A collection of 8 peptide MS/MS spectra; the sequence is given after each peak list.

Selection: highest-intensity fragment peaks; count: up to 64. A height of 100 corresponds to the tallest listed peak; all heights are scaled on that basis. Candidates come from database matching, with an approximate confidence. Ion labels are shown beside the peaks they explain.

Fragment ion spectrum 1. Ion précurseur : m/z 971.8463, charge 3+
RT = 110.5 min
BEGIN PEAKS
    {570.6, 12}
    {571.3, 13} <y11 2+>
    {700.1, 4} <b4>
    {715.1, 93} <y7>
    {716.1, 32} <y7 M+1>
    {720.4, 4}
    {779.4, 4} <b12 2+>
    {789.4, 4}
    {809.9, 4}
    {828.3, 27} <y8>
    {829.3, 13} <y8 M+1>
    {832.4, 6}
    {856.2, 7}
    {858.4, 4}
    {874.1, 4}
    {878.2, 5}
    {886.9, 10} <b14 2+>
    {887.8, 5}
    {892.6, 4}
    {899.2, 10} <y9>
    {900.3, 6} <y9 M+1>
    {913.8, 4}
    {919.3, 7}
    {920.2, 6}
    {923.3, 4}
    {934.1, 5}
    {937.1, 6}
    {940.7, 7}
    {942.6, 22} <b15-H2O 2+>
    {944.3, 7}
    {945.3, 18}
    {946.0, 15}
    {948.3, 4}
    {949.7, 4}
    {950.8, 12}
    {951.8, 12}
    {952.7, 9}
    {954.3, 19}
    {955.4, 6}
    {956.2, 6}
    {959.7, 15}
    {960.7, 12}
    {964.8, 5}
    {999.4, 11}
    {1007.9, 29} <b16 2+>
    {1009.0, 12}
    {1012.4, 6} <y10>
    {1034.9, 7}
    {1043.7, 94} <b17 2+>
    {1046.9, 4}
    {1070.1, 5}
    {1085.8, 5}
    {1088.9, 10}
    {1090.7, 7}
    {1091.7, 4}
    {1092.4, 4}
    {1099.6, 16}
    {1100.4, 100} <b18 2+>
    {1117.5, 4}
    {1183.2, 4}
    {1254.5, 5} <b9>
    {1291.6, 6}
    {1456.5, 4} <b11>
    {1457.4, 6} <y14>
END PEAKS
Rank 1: [+229.1629]-LDEISPWLAAMTNTEIALPGEVSAR (good, 90%)
Chemical formula: C126[13C]4H210N31[15N]O41S; Mass error: +0.5 ppm; Matched intensity: 58%; Protein match: Serine/threonine-protein kinase SMG1 (Smg1, Q8BKX6); Protein positions: 2090-2114

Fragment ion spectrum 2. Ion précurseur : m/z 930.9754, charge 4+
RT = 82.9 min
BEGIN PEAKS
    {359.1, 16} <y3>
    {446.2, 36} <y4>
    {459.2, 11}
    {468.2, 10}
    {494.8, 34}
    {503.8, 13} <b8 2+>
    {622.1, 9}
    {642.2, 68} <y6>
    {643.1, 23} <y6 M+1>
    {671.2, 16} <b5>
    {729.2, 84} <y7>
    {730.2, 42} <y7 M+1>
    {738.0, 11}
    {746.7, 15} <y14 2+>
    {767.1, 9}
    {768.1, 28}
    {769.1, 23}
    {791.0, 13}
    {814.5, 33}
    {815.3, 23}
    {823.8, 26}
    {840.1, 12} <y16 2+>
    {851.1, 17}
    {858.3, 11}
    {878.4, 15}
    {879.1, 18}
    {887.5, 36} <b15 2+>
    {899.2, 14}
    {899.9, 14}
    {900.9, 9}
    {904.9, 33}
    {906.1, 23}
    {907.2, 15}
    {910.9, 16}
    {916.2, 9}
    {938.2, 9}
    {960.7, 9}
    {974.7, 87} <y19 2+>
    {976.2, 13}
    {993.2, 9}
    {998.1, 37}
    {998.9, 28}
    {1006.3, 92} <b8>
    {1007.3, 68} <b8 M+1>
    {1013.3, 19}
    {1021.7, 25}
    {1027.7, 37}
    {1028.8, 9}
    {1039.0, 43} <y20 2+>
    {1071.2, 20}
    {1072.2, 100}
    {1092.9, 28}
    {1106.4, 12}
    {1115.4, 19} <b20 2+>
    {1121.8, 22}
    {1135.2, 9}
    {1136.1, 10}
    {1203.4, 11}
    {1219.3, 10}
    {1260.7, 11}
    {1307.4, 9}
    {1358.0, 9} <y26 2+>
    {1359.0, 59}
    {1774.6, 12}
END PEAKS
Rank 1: [+229.1629]-SSPGLYTAPVQDSLQPTAVSPTYSSDISPVSPSR (good, 90%)
Chemical formula: C160[13C]4H259N40[15N]O57; Mass error: -0.2 ppm; Matched intensity: 42%; Protein match: Synaptopodin (Synpo, Q8CC35); Protein positions: 863-896

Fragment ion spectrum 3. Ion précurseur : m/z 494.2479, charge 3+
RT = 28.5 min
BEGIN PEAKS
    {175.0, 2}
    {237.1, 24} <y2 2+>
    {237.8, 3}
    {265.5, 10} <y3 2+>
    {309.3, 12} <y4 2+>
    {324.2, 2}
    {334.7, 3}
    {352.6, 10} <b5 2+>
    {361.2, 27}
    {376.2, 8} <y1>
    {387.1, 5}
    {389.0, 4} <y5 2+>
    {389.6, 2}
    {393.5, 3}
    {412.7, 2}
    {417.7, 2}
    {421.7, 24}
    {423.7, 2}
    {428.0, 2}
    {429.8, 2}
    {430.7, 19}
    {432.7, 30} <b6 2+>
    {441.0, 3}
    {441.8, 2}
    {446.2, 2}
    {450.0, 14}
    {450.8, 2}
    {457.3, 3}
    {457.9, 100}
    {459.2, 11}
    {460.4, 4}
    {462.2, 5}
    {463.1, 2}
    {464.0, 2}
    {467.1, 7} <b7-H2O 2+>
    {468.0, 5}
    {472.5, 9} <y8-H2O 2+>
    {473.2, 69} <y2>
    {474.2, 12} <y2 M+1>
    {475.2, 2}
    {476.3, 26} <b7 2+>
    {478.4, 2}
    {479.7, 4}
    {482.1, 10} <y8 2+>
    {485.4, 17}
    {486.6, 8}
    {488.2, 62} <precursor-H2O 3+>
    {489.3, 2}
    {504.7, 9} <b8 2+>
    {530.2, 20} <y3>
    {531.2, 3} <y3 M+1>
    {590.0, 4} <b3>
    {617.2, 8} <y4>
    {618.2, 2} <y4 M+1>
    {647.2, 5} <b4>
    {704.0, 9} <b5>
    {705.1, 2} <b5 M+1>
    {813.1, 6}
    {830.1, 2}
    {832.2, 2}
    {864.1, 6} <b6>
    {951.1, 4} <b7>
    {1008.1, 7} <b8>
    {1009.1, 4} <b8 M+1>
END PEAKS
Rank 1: [+229.1629]-EC[+57.0215]AGGC[+57.0215]SGPK[+229.1629] (firm, 99%)
Chemical formula: C54[13C]8H103N15[15N]2O20S2; Mass error: +0.2 ppm; Matched intensity: 56%; Protein match: Receptor tyrosine-protein kinase erbB-4 (Erbb4, Q61527); Protein positions: 233-242

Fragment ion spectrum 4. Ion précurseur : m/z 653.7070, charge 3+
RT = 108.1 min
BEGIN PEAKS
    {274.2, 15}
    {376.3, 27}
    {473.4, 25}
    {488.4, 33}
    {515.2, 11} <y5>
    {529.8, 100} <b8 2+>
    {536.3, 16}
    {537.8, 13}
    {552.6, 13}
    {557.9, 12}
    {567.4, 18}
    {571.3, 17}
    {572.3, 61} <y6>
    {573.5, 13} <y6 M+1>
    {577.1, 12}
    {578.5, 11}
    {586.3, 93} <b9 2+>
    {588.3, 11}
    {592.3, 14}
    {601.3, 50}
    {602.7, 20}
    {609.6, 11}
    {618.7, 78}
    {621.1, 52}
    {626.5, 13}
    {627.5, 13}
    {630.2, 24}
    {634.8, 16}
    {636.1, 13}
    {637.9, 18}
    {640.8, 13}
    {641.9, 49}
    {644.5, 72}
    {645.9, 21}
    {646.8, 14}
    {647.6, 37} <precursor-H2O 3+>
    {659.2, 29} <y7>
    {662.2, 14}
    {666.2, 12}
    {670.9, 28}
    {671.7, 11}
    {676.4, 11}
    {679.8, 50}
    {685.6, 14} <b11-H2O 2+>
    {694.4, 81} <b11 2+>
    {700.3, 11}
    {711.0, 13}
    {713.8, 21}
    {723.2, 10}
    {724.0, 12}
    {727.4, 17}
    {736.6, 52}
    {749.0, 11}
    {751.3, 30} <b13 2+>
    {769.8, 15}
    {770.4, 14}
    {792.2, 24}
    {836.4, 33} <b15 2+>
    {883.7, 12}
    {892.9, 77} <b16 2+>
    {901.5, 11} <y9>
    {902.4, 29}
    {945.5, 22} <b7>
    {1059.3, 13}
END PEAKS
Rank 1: [+229.1629]-SQTNTLAIIESGGGILR (good, 90%)
Chemical formula: C81[13C]4H148N23[15N]O28; Mass error: -0.4 ppm; Matched intensity: 36%; Protein match: Adenomatous polyposis coli protein (Apc, Q61315); Protein positions: 622-638

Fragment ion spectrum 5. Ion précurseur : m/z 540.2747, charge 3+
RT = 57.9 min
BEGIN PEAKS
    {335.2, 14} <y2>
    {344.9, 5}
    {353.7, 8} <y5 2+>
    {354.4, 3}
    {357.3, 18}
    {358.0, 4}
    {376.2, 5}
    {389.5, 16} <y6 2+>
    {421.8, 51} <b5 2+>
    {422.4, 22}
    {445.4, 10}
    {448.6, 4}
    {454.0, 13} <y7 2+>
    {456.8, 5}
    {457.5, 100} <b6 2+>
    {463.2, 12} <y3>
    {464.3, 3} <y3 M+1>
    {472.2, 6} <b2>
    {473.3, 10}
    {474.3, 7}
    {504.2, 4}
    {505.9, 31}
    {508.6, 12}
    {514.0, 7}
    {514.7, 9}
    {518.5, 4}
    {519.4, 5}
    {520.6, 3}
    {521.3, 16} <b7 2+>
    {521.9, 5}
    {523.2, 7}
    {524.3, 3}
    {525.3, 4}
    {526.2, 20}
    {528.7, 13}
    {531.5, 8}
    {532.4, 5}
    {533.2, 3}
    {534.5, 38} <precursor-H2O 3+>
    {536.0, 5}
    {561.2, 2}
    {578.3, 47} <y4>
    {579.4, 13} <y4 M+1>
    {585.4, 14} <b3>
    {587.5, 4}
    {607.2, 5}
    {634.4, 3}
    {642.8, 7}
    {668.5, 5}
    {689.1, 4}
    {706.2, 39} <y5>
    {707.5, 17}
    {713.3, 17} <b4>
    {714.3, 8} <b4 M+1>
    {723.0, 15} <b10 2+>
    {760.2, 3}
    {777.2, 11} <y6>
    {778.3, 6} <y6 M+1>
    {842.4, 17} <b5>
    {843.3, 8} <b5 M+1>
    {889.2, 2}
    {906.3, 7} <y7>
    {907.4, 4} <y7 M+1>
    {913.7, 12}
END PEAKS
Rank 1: [+229.1629]-LELQEAQDQC[+57.0215]R (firm, 99%)
Chemical formula: C63[13C]4H112N19[15N]O24S; Mass error: +2.4 ppm; Matched intensity: 61%

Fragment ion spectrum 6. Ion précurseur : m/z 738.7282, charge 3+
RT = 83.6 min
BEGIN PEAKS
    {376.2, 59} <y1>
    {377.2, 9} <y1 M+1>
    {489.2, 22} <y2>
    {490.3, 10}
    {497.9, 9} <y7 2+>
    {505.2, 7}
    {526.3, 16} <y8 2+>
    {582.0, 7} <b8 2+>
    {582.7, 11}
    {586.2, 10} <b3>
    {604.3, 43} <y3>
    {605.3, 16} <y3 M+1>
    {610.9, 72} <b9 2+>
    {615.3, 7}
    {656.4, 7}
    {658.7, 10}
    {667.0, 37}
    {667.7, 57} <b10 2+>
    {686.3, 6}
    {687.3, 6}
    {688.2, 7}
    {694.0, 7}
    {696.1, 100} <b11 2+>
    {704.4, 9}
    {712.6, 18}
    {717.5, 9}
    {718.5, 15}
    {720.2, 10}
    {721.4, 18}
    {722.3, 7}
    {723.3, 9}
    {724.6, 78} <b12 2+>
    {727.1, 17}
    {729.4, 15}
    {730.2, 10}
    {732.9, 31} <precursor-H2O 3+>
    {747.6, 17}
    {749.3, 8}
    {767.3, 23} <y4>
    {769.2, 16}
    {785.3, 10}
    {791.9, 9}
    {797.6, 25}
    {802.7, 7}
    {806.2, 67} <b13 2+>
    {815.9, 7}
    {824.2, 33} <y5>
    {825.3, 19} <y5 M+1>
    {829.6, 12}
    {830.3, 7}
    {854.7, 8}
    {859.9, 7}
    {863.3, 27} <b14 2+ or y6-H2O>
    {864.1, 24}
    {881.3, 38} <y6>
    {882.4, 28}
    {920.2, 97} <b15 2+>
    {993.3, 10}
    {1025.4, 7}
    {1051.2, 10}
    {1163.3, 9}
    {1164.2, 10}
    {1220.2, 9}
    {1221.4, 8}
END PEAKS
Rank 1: [+229.1629]-ENIYEGDLGLGGYDLK[+229.1629] (firm, 99%)
Chemical formula: C94[13C]8H158N20[15N]2O32; Mass error: +0.3 ppm; Matched intensity: 62%; Protein match: Sodium/hydrogen exchanger 9 (Slc9a9, Q8BZ00); Protein positions: 618-633

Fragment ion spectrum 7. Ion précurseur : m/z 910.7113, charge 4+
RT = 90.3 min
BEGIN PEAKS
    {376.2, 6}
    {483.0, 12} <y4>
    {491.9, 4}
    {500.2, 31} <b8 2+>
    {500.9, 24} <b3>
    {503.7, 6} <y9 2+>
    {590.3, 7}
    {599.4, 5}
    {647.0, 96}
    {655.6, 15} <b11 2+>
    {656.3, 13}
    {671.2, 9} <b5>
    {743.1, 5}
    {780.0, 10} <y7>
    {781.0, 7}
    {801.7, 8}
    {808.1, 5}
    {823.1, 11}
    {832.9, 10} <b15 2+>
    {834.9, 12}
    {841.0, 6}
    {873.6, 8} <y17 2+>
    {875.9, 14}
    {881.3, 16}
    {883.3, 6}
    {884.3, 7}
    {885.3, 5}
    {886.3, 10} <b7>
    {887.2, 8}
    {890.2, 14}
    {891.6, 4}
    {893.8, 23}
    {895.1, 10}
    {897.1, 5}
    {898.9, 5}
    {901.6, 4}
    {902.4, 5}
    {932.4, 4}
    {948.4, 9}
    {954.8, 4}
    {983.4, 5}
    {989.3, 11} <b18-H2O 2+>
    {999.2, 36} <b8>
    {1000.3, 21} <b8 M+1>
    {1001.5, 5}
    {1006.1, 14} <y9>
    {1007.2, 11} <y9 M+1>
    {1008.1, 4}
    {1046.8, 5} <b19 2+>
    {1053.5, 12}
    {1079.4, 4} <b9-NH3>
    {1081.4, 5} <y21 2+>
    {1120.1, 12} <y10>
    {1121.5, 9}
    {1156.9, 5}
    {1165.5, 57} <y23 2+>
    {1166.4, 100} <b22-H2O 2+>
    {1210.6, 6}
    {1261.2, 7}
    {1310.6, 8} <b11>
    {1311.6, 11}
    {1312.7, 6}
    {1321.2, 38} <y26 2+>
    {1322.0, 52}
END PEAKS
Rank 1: [+229.1629]-ALSGISQLPTLPAADTETPAEGAVNPEPAEPTEH (good, 90%)
Chemical formula: C155[13C]4H252N39[15N]O57; Mass error: +0.2 ppm; Matched intensity: 50%; Protein match: Protein CLEC16A (Clec16a, Q80U30); Protein positions: 1003-1036

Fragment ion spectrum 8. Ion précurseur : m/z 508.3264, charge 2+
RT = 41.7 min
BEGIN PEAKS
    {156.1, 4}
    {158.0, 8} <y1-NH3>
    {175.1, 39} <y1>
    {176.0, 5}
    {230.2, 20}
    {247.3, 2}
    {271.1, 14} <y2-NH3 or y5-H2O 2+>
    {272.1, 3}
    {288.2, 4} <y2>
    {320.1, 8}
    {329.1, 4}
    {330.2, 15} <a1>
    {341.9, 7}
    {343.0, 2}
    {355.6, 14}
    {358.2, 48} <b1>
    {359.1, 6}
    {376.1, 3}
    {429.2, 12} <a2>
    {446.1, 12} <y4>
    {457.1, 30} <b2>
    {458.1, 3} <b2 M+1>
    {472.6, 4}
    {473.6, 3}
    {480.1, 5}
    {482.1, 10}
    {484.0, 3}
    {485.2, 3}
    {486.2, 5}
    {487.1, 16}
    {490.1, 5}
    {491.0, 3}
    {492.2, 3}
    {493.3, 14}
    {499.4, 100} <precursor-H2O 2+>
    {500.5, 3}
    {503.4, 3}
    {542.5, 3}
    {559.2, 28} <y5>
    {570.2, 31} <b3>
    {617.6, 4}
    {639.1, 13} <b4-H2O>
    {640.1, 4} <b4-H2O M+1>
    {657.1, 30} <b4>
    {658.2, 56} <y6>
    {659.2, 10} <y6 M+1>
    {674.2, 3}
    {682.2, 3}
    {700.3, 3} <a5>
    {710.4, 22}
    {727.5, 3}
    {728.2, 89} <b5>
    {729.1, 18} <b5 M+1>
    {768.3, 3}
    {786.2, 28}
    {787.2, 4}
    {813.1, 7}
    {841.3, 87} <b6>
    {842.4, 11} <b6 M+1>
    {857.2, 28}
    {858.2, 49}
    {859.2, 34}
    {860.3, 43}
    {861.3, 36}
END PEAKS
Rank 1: [+229.1629]-QVLSALR (firm, 98%)
Chemical formula: C42[13C]4H83N12[15N]O12; Mass error: -0.6 ppm; Matched intensity: 61%; Protein match: Armadillo repeat-containing protein 6 (Armc6, Q8BNU0); Protein positions: 313-319

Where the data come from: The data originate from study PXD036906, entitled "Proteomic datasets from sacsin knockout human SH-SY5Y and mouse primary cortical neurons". Species of origin: Mus musculus. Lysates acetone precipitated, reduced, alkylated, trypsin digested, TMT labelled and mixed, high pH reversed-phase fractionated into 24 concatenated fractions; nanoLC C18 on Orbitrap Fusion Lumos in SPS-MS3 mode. The digest was prepared with trypsin. Peptides were fragmented with CID. The fragment scans are low resolution (about ±0.5 m/z).